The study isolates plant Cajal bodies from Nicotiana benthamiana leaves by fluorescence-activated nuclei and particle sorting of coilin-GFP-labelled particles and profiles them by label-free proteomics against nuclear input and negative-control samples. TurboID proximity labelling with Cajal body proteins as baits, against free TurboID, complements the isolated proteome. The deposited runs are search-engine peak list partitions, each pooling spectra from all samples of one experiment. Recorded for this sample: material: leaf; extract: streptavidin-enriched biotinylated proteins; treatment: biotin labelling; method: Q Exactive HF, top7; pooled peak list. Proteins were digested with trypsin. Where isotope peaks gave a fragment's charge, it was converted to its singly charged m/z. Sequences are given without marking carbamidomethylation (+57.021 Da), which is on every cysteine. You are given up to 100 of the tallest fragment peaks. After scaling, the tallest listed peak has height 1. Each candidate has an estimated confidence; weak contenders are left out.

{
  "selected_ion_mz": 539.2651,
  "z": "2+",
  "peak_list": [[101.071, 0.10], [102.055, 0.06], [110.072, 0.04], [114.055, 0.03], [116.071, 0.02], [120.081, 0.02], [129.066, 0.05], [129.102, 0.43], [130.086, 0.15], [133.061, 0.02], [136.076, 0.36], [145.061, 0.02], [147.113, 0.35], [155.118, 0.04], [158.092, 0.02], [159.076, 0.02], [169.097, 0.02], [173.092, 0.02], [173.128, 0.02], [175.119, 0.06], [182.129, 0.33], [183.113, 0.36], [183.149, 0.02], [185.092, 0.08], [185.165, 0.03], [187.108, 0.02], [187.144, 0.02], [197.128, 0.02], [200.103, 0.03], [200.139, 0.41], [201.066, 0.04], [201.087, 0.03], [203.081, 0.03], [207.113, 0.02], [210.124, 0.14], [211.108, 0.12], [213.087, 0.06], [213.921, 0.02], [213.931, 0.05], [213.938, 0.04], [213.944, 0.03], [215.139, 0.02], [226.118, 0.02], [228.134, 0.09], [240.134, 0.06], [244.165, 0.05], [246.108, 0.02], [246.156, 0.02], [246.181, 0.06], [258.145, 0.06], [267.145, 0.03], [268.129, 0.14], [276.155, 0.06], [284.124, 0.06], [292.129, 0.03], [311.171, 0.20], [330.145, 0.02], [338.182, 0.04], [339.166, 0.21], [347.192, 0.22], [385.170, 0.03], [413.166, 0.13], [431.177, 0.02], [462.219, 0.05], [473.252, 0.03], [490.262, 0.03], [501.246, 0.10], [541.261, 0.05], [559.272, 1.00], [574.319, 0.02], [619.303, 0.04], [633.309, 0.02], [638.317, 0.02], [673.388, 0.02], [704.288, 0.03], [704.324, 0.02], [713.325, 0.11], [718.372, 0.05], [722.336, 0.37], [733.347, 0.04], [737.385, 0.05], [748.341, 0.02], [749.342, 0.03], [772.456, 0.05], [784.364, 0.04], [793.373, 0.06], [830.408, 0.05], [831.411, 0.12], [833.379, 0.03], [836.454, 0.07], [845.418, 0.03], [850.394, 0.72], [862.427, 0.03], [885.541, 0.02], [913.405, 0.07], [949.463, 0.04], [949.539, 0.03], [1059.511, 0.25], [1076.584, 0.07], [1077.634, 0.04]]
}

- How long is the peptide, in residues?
  Peptide length = 10 residues.

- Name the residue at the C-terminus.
  Lysine, written K.

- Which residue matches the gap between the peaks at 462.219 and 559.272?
  The peaks are 97.053 apart, matching proline (P) with residue mass 97.053.

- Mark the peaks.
  y1 at 147.113, y2 at 276.155, y3 at 347.192, y4 at 462.219, y5 at 559.272, y6 at 722.336, y7 at 793.373, y8 at 850.394, y9 at 949.463, b2 at 228.134, y1-H2O at 129.102, y1-NH3 at 130.086, y2-H2O at 258.145, y5-H2O at 541.261, y6-H2O at 704.324, b2-H2O at 210.124, b2-NH3 at 211.108, b3-H2O at 267.145, b3-NH3 at 268.129, b4-H2O at 338.182, b4-NH3 at 339.166, b5-H2O at 501.246, b7-H2O at 713.325, b8-H2O at 784.364, b9-H2O at 913.405, a1 at 101.071, a2 at 200.139, GA internal at 129.066, AE-CO internal at 173.092, PD-CO internal at 185.092, AE internal at 201.087, PD internal at 213.087, PDA internal at 284.124, GAY internal at 292.129, PDAE internal at 413.166, imm(E) at 102.055, imm(Y) at 136.076

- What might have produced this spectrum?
  QVGAYPDAEK (0.99)